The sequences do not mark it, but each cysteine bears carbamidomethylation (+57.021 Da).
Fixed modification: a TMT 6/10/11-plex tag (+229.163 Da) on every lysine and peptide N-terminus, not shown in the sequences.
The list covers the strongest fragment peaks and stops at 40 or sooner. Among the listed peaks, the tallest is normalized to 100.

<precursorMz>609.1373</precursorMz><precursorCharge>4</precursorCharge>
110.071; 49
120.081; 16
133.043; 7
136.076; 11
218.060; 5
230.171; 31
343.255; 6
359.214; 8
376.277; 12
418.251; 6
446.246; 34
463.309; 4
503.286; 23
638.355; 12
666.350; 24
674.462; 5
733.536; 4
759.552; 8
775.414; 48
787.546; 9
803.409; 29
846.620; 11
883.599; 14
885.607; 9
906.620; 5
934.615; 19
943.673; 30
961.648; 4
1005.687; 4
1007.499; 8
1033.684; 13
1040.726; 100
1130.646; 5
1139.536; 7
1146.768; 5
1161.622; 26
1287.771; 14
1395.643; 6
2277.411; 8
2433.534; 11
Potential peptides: {"KSIFVLPNDDLKK": "firm"}
Mods: only the fixed ones
Error: +0.9 ppm
Cleavages seen: 9 of 12
Protein: Nucleosome-remodeling factor subunit BPTF (BPTF, Q12830)
Protein positions: 1844-1856
Measured neutral mass: 2432.520 Da
Order taken from the database: K1-S2, P7-D9
Fragment matches: [(120.08, "imm. F"), (230.17, "tag ion"), (376.28, "y1"), (674.46, "b2"), (733.54, "y2"), (759.55, "a3"), (787.55, "b3"), (846.62, "y3"), (906.62, "a4"), (934.62, "b4"), (961.65, "y4"), (1005.69, "a5"), (1033.68, "b5"), (1146.77, "b6"), (1287.77, "y7"), (2433.53, "parent")]

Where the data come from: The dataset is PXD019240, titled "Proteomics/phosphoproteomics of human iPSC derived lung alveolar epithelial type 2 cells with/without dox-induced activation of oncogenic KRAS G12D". Derived from Homo sapiens. Sample details: strain: iPSC line with NKX2-1 GFP and SFTPC tdTomato reporters; material: iPSC-derived alveolar epithelial type 2 cells; genotype: doxycycline-inducible KRAS G12D in AAVS1; extract: whole proteome; tmt mix: doxycycline vs vehicle. For digestion, trypsin was used. Spectra were acquired on Q Exactive HF-X. Where isotope peaks gave a fragment's charge, it was converted to its singly charged m/z.